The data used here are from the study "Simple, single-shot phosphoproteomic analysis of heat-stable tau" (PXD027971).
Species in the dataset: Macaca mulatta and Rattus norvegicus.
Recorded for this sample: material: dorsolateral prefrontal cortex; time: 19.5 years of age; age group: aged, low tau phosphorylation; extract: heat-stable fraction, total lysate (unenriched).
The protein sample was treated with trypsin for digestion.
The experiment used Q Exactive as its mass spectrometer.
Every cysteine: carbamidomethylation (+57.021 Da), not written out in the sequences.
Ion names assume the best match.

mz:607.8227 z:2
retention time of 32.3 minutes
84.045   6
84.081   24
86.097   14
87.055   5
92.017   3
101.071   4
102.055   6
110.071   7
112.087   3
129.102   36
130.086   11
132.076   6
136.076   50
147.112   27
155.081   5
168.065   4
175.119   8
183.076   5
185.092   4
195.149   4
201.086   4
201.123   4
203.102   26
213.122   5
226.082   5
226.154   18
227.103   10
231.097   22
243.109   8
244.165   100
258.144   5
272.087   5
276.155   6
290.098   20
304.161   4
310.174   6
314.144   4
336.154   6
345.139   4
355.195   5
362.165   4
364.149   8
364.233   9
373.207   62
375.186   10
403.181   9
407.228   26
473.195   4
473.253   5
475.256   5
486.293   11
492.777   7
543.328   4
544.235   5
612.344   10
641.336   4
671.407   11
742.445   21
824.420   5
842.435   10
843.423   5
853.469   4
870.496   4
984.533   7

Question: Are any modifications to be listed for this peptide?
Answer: Negative.

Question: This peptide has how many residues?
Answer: Residues: 11.

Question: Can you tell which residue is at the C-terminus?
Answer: Residue: lysine (K).

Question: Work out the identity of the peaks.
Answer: [(147.112, "y1 +K"), (276.155, "y2 +E"), (373.207, "y3 +P"), (486.293, "y4 +I"), (671.407, "y6 +GK"), (742.445, "y7 +A"), (870.496, "y8 +Q"), (492.777, "y9²⁺ +N"), (231.097, "b2 +TE"), (345.139, "b3 +N"), (473.195, "b4 +Q"), (544.235, "b5 +A"), (842.435, "b8 +GKI"), (129.102, "y1-H2O"), (130.086, "y1-NH3"), (258.144, "y2-H2O"), (355.195, "y3-H2O"), (853.469, "y8-NH3"), (824.420, "b8-H2O"), (203.102, "a2"), (314.144, "int. NQA"), (84.045, "Imm-E-H2O"), (84.081, "Imm-K-NH3"), (86.097, "Imm-L/I"), (87.055, "Imm-N"), (101.071, "Imm-Q"), (102.055, "Imm-E")]

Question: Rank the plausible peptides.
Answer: TENQAGKIPEK (99%)